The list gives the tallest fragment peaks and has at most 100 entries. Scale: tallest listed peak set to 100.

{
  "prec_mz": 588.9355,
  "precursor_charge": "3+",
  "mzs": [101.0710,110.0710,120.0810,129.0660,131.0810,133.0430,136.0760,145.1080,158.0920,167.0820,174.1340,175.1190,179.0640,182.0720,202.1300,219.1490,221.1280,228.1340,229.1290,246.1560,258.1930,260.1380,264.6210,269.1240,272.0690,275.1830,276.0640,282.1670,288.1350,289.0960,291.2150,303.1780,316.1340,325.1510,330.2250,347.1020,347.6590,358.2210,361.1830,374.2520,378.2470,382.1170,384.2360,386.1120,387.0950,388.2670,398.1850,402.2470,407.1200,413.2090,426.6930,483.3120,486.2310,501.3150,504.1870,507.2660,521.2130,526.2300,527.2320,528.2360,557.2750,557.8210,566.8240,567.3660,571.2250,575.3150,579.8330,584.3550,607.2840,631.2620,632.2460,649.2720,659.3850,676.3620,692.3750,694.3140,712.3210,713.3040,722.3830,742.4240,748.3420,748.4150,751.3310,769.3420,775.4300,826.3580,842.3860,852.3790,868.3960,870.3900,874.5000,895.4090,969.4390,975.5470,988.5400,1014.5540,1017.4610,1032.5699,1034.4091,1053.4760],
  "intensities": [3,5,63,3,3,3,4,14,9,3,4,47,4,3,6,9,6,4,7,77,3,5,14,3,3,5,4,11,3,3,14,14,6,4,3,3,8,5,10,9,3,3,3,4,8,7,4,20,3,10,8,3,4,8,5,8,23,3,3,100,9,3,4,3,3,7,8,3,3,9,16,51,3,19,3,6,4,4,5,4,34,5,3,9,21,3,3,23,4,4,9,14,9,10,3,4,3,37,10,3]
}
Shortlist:
#1 [+144.1021]-HMDPSGTFVQC[+57.0215]DAR (confidence 99%)
Elemental formula: C70[13C]3H113N22[15N]O24S2
Calculated mass: 1763.7841 Da
Share of listed intensity explained: 61%
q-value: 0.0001
From protein: Proteasome subunit alpha type-5 (Psma5, Q9Z2U1)
Protein positions: 155-168
Order not fixed by the main ion series: P4-S5
Labelled peaks: Q immonium (101.0710), H immonium (110.0710), F immonium (120.0810), C(cam) immonium (133.0430), intact tag (145.1080), y_1-NH3 (158.0920), y_1 (175.1190), internal VQ (228.1340), y_2-NH3 (229.1290), y_2 (246.1560), b_3²⁺ (264.6210), internal C[+57.0215]D (276.0640), b_1 (282.1670), internal QC[+57.0215] (289.0960), y_5-H2O²⁺ (316.1340), internal C[+57.0215]DA (347.1020), b_5-H2O²⁺ (347.6590), y_3 (361.1830), b_2 (413.2090), b_7-H2O²⁺ (426.6930), y_4-NH3 (504.1870), y_4 (521.2130), b_3 (528.2360), b_4-H2O (607.2840), y_5-H2O (631.2620), y_5-NH3 (632.2460), y_5 (649.2720), b_5-H2O (694.3140), b_5 (712.3210), y_6 (748.3420), b_6-H2O (751.3310), b_6 (769.3420), b_7-H2O (852.3790), b_7 (870.3900), y_7 (895.4090), b_8 (1017.4610), y_9 (1053.4760)

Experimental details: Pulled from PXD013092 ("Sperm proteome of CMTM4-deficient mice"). The sample comes from Mus musculus. The sample: material: sperm; itraq mix: Cmtm4 knockout and wild type. Digestion was done with trypsin. Source instrument: Q Exactive.